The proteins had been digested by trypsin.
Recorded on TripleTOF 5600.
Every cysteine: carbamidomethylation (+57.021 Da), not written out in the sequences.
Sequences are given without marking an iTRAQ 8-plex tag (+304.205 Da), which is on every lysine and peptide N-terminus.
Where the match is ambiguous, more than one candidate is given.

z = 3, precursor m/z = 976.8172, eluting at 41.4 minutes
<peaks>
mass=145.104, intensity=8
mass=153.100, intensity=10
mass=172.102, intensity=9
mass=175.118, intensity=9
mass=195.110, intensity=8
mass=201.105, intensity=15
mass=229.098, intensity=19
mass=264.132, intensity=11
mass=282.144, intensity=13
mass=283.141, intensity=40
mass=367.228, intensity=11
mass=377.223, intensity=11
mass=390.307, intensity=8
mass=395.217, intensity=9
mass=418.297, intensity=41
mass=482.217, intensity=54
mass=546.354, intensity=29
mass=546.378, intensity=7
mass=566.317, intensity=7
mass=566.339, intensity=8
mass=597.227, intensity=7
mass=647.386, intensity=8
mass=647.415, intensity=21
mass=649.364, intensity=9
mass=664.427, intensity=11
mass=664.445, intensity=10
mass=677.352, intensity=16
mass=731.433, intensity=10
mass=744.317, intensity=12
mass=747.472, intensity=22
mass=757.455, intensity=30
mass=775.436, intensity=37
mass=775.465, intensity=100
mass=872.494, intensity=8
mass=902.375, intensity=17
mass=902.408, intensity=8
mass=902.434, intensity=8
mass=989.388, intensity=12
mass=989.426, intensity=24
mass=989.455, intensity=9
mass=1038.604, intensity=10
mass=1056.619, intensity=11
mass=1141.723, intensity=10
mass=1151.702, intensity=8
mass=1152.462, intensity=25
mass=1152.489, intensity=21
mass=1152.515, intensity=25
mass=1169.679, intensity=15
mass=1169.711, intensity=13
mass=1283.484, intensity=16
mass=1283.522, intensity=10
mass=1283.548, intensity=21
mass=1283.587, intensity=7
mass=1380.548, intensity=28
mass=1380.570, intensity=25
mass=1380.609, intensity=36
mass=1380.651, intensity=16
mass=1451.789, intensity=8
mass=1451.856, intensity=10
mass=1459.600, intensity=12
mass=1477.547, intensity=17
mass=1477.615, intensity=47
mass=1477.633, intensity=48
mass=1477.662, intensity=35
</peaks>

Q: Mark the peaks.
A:
175.118,y1 +R
482.217,y3 +CF
744.317,y5 +FD
902.375,y7 +GT
989.426,y8 +S
1152.489,y9 +Y
1283.522,y10 +M
1380.570,y11 +P
1477.615,y12 +P
418.297,b1 +L
546.354,b2 +Q
647.415,b3 +T
775.465,b4 +Q
1056.619,b7 +PPS
1169.679,b8 +L
1451.789,b11 +PGQ
1459.600,y12-18
757.455,b4-18
1038.604,b7-18
390.307,a1
747.472,a4
201.105,PM-28 internal
229.098,PM internal
264.132,PPS-18 internal
282.144,PPS internal
283.141,PGQ internal

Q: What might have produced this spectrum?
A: LQTQPPSLPGQPPMYSGTFDCFR
Estimated confidence: 99%
Other candidates: -